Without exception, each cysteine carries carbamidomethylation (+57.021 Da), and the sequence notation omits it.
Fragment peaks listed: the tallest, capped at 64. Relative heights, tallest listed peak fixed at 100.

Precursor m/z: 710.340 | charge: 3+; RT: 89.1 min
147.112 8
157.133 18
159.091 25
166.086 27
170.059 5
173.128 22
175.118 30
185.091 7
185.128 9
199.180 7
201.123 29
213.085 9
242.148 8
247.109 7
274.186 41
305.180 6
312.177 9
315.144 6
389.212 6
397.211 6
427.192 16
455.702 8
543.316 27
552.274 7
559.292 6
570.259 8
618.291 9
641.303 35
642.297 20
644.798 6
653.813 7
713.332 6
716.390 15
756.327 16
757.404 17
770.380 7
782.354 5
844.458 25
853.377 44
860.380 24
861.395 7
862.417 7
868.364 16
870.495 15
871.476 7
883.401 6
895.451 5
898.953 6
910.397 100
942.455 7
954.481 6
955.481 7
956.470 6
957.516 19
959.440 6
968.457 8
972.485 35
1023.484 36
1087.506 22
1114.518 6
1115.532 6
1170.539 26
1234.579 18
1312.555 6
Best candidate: VM[+15.9949]AGALEGDVFLGPDAEEHR (prob. 0.99)
Modified residues: oxidation on M2
Theoretical neutral mass: 2127.9895 Da
Cleavages seen: 12 of 19
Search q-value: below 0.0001
Protein match: ACTR1 (MEDL_5321, A0A8S3Q404)
Species: Mytilus edulis
Neutral mass: 2127.998 Da
Order not fixed by the main ion series: V1-M2, A3-L6, E7-D9
Fragment annotation:
y1	175.118
internal GAL	242.148
b2	247.109
y2	312.177
y7 2+	427.192
y8 2+	455.702
b6	559.292
y4	570.259
y5	641.303
y6	756.327
y7	853.377
b9	860.380
b10-CH4SO	895.451
y8	910.397
b10	959.440
y9	1023.484
y10	1170.539

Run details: In terms of species, the sample is from Mytilus edulis. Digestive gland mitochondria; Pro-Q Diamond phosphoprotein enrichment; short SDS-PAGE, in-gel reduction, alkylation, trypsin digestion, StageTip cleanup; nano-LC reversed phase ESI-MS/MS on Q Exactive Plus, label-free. Recorded for this sample: material: digestive gland mitochondria; extract: phosphoprotein enrichment; treatment: normoxic control. Proteolytic enzyme: trypsin.